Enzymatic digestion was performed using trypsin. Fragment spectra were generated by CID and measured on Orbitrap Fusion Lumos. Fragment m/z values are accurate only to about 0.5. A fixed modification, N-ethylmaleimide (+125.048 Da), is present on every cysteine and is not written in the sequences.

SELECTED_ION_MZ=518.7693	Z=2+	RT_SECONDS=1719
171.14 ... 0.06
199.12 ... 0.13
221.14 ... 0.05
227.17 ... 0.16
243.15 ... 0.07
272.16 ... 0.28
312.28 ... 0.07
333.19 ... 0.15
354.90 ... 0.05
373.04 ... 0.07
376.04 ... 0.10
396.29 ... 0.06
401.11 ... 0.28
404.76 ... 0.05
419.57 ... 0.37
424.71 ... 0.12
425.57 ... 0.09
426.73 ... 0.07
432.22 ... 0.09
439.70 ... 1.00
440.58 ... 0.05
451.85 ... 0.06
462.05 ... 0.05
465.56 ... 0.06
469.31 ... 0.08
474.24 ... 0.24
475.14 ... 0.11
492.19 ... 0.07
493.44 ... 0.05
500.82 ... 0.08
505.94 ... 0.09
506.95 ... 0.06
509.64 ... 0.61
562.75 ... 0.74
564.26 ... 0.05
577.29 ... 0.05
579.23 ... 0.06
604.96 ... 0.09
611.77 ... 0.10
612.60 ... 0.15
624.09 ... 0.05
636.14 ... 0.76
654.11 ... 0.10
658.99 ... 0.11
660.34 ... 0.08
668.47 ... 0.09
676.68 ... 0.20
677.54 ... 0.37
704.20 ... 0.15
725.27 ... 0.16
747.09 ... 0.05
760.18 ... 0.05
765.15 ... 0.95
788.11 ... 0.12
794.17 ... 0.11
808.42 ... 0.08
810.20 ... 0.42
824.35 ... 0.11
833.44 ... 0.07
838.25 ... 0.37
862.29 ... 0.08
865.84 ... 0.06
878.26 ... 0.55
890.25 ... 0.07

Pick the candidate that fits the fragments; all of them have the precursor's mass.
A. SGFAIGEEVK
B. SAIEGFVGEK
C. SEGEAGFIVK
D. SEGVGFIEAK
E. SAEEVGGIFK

Answer: B, SAIEGFVGEK. In terms of matched b and y ions, the counts are 3 for A, 13 for B, 4 for C, 4 for D and 4 for E.

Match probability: 99%
Annotated peaks:
  272.16 b3
  333.19 y3
  373.04 a4
  401.11 b4
  432.22 y4
  439.70 y8^2
  509.64 p-H2O^2
  579.23 y5
  604.96 b6
  636.14 y6
  704.20 b7
  747.09 y7-H2O
  765.15 y7
  862.29 a9
  878.26 y8
  890.25 b9